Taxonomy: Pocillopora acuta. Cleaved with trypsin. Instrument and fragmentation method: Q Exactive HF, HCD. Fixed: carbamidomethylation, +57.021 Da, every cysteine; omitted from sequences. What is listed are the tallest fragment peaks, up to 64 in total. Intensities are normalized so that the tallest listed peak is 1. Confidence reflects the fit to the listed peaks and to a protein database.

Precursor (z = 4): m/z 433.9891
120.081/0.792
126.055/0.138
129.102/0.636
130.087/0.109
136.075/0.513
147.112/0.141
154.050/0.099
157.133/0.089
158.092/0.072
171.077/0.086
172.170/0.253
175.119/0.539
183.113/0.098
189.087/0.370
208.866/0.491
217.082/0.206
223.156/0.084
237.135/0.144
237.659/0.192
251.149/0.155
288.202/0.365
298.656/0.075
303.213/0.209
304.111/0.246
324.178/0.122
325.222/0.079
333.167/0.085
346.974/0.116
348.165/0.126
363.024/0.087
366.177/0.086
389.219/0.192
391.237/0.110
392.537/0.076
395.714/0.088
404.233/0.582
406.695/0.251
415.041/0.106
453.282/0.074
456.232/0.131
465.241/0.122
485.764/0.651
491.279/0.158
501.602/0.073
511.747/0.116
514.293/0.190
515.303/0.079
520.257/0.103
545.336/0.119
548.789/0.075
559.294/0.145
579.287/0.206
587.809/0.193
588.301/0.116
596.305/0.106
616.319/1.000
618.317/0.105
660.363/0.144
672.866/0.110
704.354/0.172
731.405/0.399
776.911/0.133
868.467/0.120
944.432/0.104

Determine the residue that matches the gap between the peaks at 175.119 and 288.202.
The difference is 113.083, which corresponds to leucine or isoleucine (L/I), residue mass 113.084.

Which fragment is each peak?
616.319  y10++
120.081  immonium F
485.764  y7++
404.233  y6++
175.119  y1
136.075  immonium Y
288.202  y2
587.809  y9++
389.219  b3
514.293  y4
559.294  y8++
324.178  y7+++
672.866  y11++
395.714  y6-NH3++
325.222  b3-CH4SO
158.092  y1-NH3

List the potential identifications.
{"KM(ox)LIGGFYHRPEIR": "99%"}

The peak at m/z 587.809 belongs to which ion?
The peak at m/z 587.809 belongs to y9++, i.e. the last 9 residues (GFYHRPEIR), charge 2+.

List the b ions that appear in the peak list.
b3.